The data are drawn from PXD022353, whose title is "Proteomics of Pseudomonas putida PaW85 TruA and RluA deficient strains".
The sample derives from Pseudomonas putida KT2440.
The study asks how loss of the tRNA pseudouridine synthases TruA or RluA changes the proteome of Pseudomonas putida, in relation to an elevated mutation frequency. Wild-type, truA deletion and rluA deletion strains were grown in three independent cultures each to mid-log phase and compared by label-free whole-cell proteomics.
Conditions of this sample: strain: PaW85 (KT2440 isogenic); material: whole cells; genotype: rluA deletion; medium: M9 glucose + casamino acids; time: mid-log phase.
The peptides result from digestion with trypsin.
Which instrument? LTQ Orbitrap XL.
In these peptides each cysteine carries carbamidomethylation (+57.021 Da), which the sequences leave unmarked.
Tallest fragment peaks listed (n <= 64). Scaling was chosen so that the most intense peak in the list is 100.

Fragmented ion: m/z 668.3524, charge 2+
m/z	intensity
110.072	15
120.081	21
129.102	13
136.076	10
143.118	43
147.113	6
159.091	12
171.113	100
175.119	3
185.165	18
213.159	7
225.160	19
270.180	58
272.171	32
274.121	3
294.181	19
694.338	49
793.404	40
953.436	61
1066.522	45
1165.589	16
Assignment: VAVLCVGLDDFK
Match probability: 50%
Other candidates: VAVICVGLDDFK (confidence 50%)
What each peak is (top candidate):
| m/z | ion |
|---|---|
| 120.081 | imm. F |
| 129.102 | y1-H2O |
| 143.118 | a2 |
| 147.113 | y1 |
| 171.113 | b2 |
| 185.165 | internal-VL-CO |
| 213.159 | internal-VL |
| 270.180 | b3 |
| 274.121 | internal-LC |
| 294.181 | y2 |
| 694.338 | y6 |
| 793.404 | y7 |
| 953.436 | y8 |
| 1066.522 | y9 |
| 1165.589 | y10 |